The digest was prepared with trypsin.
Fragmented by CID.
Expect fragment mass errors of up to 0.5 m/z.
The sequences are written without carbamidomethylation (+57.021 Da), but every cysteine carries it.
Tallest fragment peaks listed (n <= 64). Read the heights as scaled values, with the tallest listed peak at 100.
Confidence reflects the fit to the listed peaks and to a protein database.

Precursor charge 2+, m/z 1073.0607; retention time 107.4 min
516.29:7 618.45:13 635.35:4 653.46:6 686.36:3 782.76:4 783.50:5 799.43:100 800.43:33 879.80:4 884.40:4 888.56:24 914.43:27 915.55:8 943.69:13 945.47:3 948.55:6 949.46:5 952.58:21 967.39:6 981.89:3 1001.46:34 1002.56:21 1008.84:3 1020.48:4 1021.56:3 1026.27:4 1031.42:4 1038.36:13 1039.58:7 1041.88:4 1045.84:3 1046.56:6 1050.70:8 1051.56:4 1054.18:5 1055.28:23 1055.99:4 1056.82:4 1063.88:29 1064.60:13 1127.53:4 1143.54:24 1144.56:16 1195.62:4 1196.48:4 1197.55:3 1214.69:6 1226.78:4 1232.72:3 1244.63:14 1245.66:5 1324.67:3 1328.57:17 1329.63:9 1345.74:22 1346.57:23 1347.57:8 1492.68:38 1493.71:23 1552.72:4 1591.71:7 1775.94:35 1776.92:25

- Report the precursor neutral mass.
  Using (m/z − 1.00728) × 2, the mass is 2144.107 Da.

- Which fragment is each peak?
  799.43: y7 | 1492.68: y14 | 1775.94: y17 | 1001.46: y9 | 1063.88: p-H2O^2+ | 914.43: y8 | 1776.92: y17 M+1 | 1143.54: y11 | 888.56: y17^2+ | 1493.71: y14 M+1 | 1346.57: b13 | 1345.74: y13 | 952.58: y18^2+ | 1328.57: b13-H2O | 1244.63: y12 | 943.69: y18-H2O^2+ | 1347.57: b13 M+1 | 915.55: y8 M+1 | 516.29: y4 | 1591.71: y15 | 653.46: b6 | 1214.69: b12-NH3 | 1245.66: y12 M+1 | 783.50: b7-NH3 | 1127.53: b11-NH3 | 884.40: b8-NH3 | 635.35: b6-H2O

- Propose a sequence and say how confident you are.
  QLQPSVFTTAASDPSVVIER
Est. probability: 99%